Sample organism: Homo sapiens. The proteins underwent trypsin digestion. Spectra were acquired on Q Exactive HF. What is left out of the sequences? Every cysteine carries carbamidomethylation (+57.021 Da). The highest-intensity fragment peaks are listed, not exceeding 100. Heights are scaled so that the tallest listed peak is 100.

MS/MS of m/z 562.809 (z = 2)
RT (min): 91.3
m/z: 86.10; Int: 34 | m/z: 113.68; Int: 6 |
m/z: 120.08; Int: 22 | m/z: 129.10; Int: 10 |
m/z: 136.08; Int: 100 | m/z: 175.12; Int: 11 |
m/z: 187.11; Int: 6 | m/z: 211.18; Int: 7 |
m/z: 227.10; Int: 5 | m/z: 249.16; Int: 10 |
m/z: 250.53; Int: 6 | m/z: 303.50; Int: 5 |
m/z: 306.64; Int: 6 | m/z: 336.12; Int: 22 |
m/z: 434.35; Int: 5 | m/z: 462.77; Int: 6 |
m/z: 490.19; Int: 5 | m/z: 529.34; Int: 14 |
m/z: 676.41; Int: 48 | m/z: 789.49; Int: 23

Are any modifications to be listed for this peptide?
No reportable modification.

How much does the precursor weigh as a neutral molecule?
Multiplying (m/z − 1.00728) by 2 gives a neutral mass of 1123.603 Da.

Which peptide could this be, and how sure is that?
DGYLFQLLR
Match confidence: 99%

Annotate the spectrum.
{"175.12": "y1", "529.34": "y4", "676.41": "y5", "789.49": "y6", "336.12": "b3", "86.10": "immonium L/I", "120.08": "immonium F", "136.08": "immonium Y"}

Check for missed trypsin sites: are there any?
No missed sites.